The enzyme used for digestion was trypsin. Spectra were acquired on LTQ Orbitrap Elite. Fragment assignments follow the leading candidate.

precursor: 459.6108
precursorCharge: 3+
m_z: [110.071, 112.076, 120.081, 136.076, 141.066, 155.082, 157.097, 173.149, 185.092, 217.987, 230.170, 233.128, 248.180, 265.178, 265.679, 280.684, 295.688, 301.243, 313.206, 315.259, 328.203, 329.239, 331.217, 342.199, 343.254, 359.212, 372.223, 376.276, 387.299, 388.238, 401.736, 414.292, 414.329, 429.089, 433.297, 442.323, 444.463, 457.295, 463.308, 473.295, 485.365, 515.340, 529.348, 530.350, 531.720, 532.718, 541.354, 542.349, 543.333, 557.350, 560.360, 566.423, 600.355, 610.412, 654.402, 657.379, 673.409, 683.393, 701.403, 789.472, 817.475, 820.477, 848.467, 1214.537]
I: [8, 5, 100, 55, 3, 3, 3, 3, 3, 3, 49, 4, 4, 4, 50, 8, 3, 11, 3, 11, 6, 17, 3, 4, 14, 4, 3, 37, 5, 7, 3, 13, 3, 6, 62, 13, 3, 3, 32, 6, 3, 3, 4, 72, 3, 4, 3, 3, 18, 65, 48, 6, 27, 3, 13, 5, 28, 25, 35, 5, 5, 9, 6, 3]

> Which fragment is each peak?
376.276 y1 +K(+229.16); 463.308 y2 +S; 560.360 y3 +P; 280.684 y3^2; 820.477 y5 +PY; 329.239 b1 +(+229.16)-V; 442.323 b2 +L; 557.350 b3 +D; 654.402 b4 +P; 542.349 y3-18; 543.333 y3-17; 401.736 y5-18^2; 301.243 a1; 414.329 a2; 136.076 Y immonium; 230.170 intact tag

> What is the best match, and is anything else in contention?
(+229.16)-VLDPYPSK(+229.16)
Probability: 0.99